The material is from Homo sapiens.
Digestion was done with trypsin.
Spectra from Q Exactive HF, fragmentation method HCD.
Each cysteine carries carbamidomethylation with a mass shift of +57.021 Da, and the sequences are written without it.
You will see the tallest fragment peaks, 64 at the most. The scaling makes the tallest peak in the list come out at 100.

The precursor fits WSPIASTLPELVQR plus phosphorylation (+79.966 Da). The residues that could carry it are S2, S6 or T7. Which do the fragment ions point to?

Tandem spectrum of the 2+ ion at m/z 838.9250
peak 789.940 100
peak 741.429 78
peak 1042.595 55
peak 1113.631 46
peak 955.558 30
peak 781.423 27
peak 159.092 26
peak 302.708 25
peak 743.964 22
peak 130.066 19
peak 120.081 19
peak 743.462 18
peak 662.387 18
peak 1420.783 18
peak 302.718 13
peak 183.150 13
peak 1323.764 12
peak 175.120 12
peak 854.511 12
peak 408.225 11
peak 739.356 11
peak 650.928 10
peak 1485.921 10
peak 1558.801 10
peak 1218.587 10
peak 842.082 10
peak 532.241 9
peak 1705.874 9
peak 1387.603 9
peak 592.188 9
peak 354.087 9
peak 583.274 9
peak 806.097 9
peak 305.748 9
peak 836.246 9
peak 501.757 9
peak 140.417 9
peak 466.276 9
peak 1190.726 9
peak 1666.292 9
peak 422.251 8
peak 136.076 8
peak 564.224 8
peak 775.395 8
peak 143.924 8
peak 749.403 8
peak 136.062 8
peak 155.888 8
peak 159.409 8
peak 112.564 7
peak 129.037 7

The modification is placed on S2, which gives WS[Phospho]PIASTLPELVQR. On the basis of y12 2+ at 662.387, y9 at 1042.595 and y10 at 1113.631, the site that fits is S2, not S6. On the basis of y8 at 955.558, y9 at 1042.595 and y10 at 1113.631, the site that fits is S2, not T7.

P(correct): 0.99
Explained peaks: 789.940: precursor-H3PO4 2+, 741.429: y6, 1042.595: y9, 1113.631: y10, 955.558: y8, 159.092: Imm-W, 662.387: y12 2+, 1323.764: y12, 175.120: y1, 854.511: y7, 354.087: b2, 564.224: b4